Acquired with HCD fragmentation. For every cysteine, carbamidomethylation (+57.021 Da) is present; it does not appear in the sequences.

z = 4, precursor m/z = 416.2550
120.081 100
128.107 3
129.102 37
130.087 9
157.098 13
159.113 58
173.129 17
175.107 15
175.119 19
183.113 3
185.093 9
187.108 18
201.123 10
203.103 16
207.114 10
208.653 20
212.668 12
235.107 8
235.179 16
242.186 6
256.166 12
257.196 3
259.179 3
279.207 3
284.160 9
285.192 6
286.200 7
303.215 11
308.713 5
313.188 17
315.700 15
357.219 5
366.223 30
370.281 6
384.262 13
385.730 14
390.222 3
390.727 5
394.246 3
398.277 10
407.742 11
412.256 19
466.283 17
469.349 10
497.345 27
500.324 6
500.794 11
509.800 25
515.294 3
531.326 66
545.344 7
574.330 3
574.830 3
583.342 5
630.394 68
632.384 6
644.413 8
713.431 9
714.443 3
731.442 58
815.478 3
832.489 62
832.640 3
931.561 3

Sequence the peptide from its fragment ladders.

The neutral mass calculated from the precursor m/z 416.2550 and charge 4+ is 1660.991 Da.

y series, read from the C-terminus, beginning at water plus a proton (19.018):
y1 175.119: +156.101 = R
y2 303.215: +128.096 = K
y4 531.326: +228.111 = a gap, perhaps D + L/I, or E + V, or M + P
y5 630.394: +99.068 = V
y7 832.489: +202.095 = a gap, perhaps A + M, or T + T
Final y -> MH+: 829.51 = an unread stretch

In the b series, reading runs from the N-terminus and begins at a proton (1.007):
b2 242.186: +241.179 = a gap, perhaps K + L/I
b? 398.277: +156.091 = a gap, perhaps R, or G + V
b? 497.345: +99.068 = V
b? 644.413: +147.068 = F
b? 731.442: +87.029 = S
b? 931.561: +200.119 = a gap, perhaps L/I + S, or T + V

The complement of y 832.489 lies 99.07 from b 731.442: V
The complement of y 832.489 lies 101.04 from b 931.561: T
The complement of y 630.394 lies 101.05 from b 931.561: T

From these steps alone: <gap 241.179><gap 156.091>VFSVTTV<gap 228.111>KR.

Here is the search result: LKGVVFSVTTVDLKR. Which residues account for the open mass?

LK weighs 241.179, for the gap of 241.179.
GV weighs 156.090, for the gap of 156.091.
DL weighs 228.111, for the gap of 228.111.
Total: 1660.988 Da calculated, 1660.991 Da from the precursor.

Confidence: 99%
Interpreted peaks:
120.08  imm(F)
129.10  internal GV-CO
157.10  internal GV
159.11  internal SV-CO
173.13  internal VT-CO
175.11  internal TT-CO
175.12  y1
183.11  internal VT-H2O
185.09  internal TT-H2O
187.11  internal SV
201.12  internal VT
203.10  internal TT
207.11  internal FS-CO
208.65  y3++
235.11  internal FS
242.19  b2
256.17  internal GVV
285.19  internal KGV
303.22  y2
315.70  y5++
357.22  b7-H2O++
366.22  b7++
370.28  a4
384.26  internal KGVV
398.28  b4
407.74  y7-H2O++
466.28  b9++
469.35  a5
497.35  b5
500.79  y9-H2O++
509.80  y9++
531.33  y4
574.33  y10-H2O++
574.83  y10-H2O++ isotope
630.39  y5
644.41  b6
713.43  b7-H2O
731.44  b7
832.49  y7
931.56  b9